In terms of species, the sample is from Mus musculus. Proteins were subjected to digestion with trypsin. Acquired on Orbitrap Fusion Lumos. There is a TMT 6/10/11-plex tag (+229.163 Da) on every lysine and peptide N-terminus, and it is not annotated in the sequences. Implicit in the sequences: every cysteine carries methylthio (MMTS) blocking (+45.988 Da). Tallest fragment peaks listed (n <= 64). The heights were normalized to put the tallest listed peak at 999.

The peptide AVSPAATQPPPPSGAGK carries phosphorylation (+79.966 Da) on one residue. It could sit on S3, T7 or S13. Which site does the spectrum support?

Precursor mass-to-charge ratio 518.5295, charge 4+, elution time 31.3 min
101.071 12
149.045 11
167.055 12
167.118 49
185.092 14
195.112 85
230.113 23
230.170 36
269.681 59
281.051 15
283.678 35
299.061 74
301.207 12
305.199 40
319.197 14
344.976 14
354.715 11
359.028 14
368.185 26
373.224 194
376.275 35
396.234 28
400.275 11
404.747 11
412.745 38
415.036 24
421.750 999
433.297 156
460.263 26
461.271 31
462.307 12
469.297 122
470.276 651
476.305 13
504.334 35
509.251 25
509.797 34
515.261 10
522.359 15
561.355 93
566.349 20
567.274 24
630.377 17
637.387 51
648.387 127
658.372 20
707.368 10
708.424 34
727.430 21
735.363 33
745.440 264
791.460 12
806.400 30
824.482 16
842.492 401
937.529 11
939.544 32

Assigned site S3: AVS(+79.97)PAATQPPPPSGAGK. ion(s): b3 at 567.274 and b6 at 806.400 | fits: S3 | does not fit: T7. With the modification on S3 there is a fit to y7^2 at 421.750, y8^2 at 470.276 and y7 at 842.492; with it on S13 there is not.

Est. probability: 0.99
Fragment ions:
101.07 → Q immonium
167.12 → internal PP-CO
185.09 → internal PS
195.11 → internal PP
230.11 → internal TQ
230.17 → cleaved tag
301.21 → b1
373.22 → y6^2
376.28 → y1
400.28 → b2
412.75 → y7-H2O^2
421.75 → y7^2
433.30 → y2
461.27 → y8-H2O^2
469.30 → b3-H3PO4
470.28 → y8^2
504.33 → y3
509.80 → y9-H2O^2
561.36 → y4
566.35 → b4-H3PO4
567.27 → b3
630.38 → y5-H2O
637.39 → b5-H3PO4
648.39 → y5
707.37 → a5
708.42 → b6-H3PO4
727.43 → y6-H2O
735.36 → b5
745.44 → y6
806.40 → b6
824.48 → y7-H2O
842.49 → y7
937.53 → b8-H3PO4
939.54 → y8